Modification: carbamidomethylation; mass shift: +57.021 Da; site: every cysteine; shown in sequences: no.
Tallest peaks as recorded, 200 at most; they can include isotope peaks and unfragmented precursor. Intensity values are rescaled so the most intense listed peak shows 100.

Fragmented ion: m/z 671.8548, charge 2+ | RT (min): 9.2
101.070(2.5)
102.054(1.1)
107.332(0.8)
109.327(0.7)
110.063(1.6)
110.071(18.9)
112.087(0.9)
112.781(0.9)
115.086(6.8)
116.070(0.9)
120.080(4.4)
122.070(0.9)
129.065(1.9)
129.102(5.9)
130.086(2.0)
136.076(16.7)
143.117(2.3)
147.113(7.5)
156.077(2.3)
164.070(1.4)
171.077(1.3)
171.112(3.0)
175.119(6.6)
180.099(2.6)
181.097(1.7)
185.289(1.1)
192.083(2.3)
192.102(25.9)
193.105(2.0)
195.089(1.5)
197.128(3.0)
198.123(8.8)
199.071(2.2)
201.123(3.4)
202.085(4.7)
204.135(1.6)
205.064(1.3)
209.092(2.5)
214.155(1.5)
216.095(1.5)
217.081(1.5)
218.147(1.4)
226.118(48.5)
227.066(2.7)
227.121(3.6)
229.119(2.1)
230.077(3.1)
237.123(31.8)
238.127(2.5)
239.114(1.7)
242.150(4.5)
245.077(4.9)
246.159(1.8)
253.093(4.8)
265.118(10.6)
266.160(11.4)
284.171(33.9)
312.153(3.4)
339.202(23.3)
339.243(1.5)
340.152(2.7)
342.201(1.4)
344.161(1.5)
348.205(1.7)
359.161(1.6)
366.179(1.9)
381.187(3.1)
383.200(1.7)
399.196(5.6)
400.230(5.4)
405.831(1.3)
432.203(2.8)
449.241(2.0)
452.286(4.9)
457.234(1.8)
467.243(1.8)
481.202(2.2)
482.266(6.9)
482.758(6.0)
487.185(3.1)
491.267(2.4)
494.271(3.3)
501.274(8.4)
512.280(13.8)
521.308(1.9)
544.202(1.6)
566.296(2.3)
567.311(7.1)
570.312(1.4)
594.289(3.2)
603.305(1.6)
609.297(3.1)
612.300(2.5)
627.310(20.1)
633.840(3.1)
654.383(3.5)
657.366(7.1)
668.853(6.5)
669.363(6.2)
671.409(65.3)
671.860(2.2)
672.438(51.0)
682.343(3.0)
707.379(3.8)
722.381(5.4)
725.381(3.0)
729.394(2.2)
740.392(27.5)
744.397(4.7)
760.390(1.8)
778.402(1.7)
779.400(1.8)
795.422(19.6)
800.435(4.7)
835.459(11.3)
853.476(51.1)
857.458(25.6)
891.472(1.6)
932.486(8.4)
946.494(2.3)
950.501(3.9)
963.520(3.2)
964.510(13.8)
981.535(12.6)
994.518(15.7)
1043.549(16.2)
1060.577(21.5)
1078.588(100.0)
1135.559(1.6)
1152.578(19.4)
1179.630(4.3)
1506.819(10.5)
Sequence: YTPQLIDLDHK
ID confidence: 0.99
Not ruled out: n/a
Mods: none | Molecular formula: C61H95N15O19 | Calculated mass: 1341.6929 Da | Precursor mass error: +1.6 ppm | Explained intensity: 56% | Bonds covered: 10 of 10 | Measured neutral mass: 1341.695 Da
Assignments: 147.113: y(1), 284.171: y(2), 399.196: y(3), 512.280: y(4), 627.310: y(5), 740.392: y(6), 853.476: y(7), 981.535: y(8), 491.267: y(8) 2+, 1078.588: y(9), 1179.630: y(10), 265.118: b(2), 603.305: b(5), 129.102: y(1)-H2O, 130.086: y(1)-NH3, 266.160: y(2)-H2O, 381.187: y(3)-H2O, 494.271: y(4)-H2O, 609.297: y(5)-H2O, 722.381: y(6)-H2O, 835.459: y(7)-H2O, 963.520: y(8)-H2O, 964.510: y(8)-NH3, 482.266: y(8)-H2O 2+, 482.758: y(8)-NH3 2+, 1060.577: y(9)-H2O, 344.161: b(3)-H2O, 237.123: a(2), 198.123: int(PQ-CO), 201.123: int(ID-CO), 214.155: int(QL-CO), 226.118: int(PQ), 229.119: int(ID), 242.150: int(QL), 253.093: int(DH), 339.202: int(PQL), 342.201: int(LID), 366.179: int(LDH), 452.286: int(PQLI), 481.202: int(DLDH), 567.311: int(PQLID), 101.070: imm. Q, 110.071: imm. H, 136.076: imm. Y, 227.121: int(PQ) iso1, 238.127: a(2) iso1

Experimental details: Sample details: material: cells. Digest: trypsin. Spectrometer: Orbitrap Fusion Lumos.